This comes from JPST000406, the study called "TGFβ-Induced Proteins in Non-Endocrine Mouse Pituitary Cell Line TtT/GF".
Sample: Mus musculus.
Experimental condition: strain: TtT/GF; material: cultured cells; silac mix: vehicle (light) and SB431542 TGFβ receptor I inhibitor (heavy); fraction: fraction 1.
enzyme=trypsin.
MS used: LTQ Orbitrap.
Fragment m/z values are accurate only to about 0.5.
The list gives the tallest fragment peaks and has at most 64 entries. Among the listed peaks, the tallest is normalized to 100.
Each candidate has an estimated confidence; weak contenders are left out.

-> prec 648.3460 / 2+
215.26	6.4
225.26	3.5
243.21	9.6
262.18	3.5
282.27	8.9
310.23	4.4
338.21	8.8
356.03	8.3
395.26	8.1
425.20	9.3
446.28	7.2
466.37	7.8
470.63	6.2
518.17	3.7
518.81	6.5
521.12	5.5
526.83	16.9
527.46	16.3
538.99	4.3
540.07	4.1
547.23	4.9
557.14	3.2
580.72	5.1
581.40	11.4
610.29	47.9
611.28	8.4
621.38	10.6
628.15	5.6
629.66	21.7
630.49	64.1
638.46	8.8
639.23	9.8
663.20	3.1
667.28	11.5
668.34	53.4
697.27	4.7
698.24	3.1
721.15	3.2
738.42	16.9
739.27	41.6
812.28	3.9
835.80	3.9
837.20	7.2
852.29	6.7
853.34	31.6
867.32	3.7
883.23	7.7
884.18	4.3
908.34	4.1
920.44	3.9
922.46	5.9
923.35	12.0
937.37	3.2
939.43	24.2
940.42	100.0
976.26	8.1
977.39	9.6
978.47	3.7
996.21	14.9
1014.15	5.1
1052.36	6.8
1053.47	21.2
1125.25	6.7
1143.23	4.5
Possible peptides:
#1 ELISNASDALEK[+6.0201] (99%)
PTMs: a heavy SILAC label on K12; Precursor error: +4.8 ppm; Intensity explained: 56%; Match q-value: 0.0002; Neutral mass: 1294.677 Da
Peak labels:
282.27  y2
395.26  y3
466.37  y4
581.40  y5
668.34  y6
739.27  y7
853.34  y8
940.42  y9
1053.47  y10
527.46  y10^2
243.21  b2
356.03  b3
557.14  b5
628.15  b6
922.46  y9-18
923.35  y9-17
225.26  b2-18
338.21  b3-18
425.20  b4-18
610.29  b6-18
697.27  b7-18
812.28  b8-18
215.26  a2
639.23  p-18^2